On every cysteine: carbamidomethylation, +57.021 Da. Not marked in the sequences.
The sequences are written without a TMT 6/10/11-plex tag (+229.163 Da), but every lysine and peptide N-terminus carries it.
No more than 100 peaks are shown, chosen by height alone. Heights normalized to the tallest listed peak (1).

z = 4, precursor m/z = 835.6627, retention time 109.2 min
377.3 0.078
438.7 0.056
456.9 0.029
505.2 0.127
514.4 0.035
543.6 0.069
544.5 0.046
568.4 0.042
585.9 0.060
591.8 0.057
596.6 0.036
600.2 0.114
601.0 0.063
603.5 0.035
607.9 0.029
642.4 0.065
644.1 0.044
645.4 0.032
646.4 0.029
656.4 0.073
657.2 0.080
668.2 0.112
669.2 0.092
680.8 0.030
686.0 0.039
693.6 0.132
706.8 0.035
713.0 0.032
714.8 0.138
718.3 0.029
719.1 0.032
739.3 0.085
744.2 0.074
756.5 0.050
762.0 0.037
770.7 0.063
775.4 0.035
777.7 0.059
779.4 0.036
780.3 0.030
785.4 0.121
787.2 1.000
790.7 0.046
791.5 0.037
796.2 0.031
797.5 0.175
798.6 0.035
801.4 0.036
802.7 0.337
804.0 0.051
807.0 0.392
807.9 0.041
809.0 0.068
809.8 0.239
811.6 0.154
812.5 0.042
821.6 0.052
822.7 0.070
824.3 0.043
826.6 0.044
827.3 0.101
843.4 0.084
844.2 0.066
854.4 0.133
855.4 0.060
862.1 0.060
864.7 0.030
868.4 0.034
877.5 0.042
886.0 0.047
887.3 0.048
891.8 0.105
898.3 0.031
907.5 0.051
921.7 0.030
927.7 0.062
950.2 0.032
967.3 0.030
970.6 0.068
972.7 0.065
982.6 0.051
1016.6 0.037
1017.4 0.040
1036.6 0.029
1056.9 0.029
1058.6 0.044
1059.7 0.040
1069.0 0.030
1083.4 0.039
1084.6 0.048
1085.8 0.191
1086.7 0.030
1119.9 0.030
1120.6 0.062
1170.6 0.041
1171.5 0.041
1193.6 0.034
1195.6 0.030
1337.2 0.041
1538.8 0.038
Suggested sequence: TTSKPLISVTAQSS[Phospho]TESTQDAYQDSR
Certainty: leaning, 65%
Next best: TTSKPLISVTAQS[Phospho]STESTQDAYQDSR [doubtful, 20%]; TTSKPLISVTAQSST[Phospho]ESTQDAYQDSR [doubtful, 10%]
The site of the modification is ambiguous.
Source protein: Disks large-associated protein 2 (Dlgap2, Q8BJ42) | Residues: 624-649 | Organism: Mus musculus | Observed mass: 3338.622 Da
Peak identities under the best match:
mz,ion
505.2,y(4)
668.2,y(5)
739.3,y(6)
854.4,y(7)
1083.4,y(9)
891.8,y(15)++
600.2,b(7)++
693.6,b(9)++
1085.8,b(16)++
1036.6,b(16)-H3PO4++
811.6,parent-H3PO4++++
855.4,y(7) 13C

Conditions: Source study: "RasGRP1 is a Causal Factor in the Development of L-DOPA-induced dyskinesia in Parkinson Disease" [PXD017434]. Taxonomy: Mus musculus. Experimental condition: material: striatum; treatment: L-DOPA; extract: phosphopeptide enrichment (Fe-NTA). The proteins were cleaved with trypsin. The fragmentation method was CID, and the measurements were made on Orbitrap Fusion. The fragment scans are low resolution (about ±0.5 m/z).